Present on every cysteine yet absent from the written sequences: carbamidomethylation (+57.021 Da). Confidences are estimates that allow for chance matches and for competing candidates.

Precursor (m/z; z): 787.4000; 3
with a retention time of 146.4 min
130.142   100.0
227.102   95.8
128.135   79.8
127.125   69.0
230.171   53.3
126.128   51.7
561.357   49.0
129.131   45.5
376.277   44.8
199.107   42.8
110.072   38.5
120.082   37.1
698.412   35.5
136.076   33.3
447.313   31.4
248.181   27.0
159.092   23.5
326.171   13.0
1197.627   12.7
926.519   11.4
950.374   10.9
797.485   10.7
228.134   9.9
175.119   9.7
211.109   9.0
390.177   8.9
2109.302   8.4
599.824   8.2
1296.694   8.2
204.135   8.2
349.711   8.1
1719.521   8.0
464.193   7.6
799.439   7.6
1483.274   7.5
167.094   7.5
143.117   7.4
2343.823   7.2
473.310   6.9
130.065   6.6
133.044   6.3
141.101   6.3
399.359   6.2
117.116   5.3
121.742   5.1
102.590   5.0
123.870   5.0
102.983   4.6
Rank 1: PEVKFNWYVDGVEVHNAKTK
Confidence in the match: fairly confident
Mods: none
Formula: C109H162N28O31
Calculated monoisotopic mass: 2359.1961 Da
Explained intensity: 29%
Observed mass: 2359.178 Da
Explained peaks:
imm. H 110.07
imm. F 120.08
imm. Y 136.08
imm. W 159.09
a2+ 199.11
b2+ 227.10
b3+ 326.17
internal NWY 464.19
y8+ 926.52
y11+ 1197.63
y12+ 1296.69

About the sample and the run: Organism of origin: Homo sapiens. Experimental condition: material: induced sputum supernatant. Fragmentation mode: HCD.